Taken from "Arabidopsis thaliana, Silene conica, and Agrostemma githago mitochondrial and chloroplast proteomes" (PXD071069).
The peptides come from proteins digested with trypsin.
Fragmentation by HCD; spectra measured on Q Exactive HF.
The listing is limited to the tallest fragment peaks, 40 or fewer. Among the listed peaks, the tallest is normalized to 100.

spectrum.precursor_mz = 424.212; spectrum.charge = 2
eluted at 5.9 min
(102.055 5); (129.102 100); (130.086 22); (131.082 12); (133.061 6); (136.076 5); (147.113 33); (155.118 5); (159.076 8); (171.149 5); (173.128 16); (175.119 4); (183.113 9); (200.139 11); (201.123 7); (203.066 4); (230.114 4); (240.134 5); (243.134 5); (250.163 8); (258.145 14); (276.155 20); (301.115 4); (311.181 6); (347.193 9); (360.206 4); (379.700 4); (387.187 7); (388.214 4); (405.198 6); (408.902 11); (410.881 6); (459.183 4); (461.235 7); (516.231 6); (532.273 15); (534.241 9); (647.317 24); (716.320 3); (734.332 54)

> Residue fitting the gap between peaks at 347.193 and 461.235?
That is a gap of 114.042, so it matches asparagine (N) (residue mass 114.043).

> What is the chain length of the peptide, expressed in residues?
The peptide has 8 residues.

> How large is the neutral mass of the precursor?
First m/z − 1.00728, then × 2: 846.409 Da.

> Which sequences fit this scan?
LSDANAEK (0.99)

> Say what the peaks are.
129.10 y1-H2O, 734.33 y7, 147.11 y1, 130.09 y1-NH3, 276.16 y2, 173.13 a2, 532.27 y5, 258.15 y2-H2O, 347.19 y3, 183.11 b2-H2O, 201.12 b2, 461.24 y4, 387.19 b4, 102.06 imm E, 301.12 int. DAN, 203.07 int. SD, 716.32 y7-H2O